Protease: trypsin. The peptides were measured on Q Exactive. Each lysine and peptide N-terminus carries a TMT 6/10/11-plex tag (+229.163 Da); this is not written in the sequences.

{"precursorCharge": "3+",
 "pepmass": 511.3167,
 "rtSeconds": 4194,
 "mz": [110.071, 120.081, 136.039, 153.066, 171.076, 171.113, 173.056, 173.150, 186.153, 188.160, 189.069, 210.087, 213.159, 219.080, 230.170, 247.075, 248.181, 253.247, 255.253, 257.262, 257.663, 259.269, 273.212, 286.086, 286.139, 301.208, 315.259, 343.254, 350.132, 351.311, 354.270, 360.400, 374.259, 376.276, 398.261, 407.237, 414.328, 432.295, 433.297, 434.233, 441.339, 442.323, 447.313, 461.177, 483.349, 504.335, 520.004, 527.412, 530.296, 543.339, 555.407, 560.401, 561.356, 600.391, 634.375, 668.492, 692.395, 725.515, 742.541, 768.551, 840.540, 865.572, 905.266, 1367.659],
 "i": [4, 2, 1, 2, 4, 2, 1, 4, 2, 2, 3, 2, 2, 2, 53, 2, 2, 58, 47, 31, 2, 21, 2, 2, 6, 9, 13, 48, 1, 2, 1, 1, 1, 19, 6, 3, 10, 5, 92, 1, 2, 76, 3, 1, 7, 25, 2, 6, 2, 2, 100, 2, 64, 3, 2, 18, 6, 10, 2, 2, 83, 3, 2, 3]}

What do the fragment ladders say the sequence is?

The 3+ precursor at m/z 511.3167 corresponds to a neutral mass of 1530.928 Da.

y series, reading in from the C-terminus, initial value water plus a proton (19.018):
y1 376.276: +357.258 = K(+229.16)
y2 433.297: +57.021 = G
y3 504.335: +71.038 = A
y4 561.356: +57.021 = G
y5 692.395: +131.039 = M
Whole peptide (MH+) minus the last y ion: 839.54 = an unread stretch

b series | from N-terminus | start H+ (1.007):
b1 343.254: +342.247 = L/I with the terminal +229.16
b2 442.323: +99.069 = V
b3 555.407: +113.084 = L/I
b4 668.492: +113.085 = L/I
b5 725.515: +57.023 = G
b6 840.540: +115.025 = D

Match = LVLLGDMGAGK, mass (calc.) = 1530.921 Da. The mass differences alone cannot distinguish L from I.

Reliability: 99%
Peak identities: 171.11 (internal-LG), 173.06 (internal-GD), 189.07 (internal-MG), 213.16 (internal-VL), 219.08 (internal-DM-28), 230.17 (intact tag), 247.08 (internal-DM), 286.14 (internal-LGD), 315.26 (a(1)), 343.25 (b(1)), 376.28 (y(1)), 414.33 (a(2)), 433.30 (y(2)), 442.32 (b(2)), 504.34 (y(3)), 527.41 (a(3)), 555.41 (b(3)), 561.36 (y(4)), 668.49 (b(4)), 692.40 (y(5)), 725.52 (b(5)), 840.54 (b(6))